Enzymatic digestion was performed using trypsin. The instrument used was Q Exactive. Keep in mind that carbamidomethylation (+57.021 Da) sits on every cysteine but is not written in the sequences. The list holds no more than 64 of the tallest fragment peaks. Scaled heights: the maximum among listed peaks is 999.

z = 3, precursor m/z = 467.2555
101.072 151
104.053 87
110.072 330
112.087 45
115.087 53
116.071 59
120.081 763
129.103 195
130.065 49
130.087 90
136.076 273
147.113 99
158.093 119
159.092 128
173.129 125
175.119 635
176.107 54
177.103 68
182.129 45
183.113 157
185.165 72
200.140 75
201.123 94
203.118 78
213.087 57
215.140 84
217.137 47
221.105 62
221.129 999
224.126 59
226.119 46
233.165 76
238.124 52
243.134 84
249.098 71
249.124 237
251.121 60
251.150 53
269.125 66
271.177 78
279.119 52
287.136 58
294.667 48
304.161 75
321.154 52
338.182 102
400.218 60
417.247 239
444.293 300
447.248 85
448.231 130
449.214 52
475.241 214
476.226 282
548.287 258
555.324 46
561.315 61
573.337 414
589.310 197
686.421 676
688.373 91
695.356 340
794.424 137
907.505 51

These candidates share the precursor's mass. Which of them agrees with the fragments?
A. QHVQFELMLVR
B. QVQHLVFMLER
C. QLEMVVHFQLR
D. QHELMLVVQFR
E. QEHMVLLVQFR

Best fit: B

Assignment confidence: confident
Peak labels: imm(F) 120.081, y1 175.119, y5 695.356, imm(H) 110.072, b4-NH3 476.226, y4 548.287, y3 417.247, b4-H2O 475.241, b5-NH3 589.310, a1 101.072, y6 794.424, y1-NH3 158.093, b3-H2O 338.182, b6-NH3 688.373, imm(M) 104.053, LE internal 243.134, LE-CO internal 215.140, a2 200.140, y2 304.161, FM-CO internal 251.121, y3-NH3 400.218, y2-NH3 287.136, HL internal 251.150, FM internal 279.119, b4-H2O++ 238.124, y7 907.505, b5-H2O++ 294.667, imm(R-NH3) 112.087